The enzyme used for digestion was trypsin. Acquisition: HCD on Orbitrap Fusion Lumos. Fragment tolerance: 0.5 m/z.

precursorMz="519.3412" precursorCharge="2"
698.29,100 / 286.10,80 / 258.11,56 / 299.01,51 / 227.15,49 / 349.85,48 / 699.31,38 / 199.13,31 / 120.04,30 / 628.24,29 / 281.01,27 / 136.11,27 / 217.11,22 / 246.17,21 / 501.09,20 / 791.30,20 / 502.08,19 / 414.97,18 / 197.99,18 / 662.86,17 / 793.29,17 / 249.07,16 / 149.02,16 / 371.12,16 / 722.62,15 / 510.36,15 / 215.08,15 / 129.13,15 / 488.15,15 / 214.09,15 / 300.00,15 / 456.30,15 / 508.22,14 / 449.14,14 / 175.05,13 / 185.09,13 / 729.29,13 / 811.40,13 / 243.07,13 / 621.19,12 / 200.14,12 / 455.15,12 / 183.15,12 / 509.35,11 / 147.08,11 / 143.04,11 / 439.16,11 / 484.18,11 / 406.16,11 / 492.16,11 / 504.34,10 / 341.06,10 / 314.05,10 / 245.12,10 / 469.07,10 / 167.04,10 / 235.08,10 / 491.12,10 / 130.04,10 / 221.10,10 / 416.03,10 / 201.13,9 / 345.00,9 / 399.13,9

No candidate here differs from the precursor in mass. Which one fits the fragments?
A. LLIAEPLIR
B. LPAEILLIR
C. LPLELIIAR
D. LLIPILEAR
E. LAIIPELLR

Pick D, LLIPILEAR. Count the b and y ions that match: 7 for A, 3 for B, 2 for C, 9 for D and 5 for E.

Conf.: 95%
Peak annotations: 175.05 = y1, 246.17 = y2, 488.15 = y4, 698.29 = y6, 349.85 = y6^2, 811.40 = y7, 227.15 = b2, 199.13 = a2, 510.36 = precursor-H2O^2, 699.31 = y6 isotope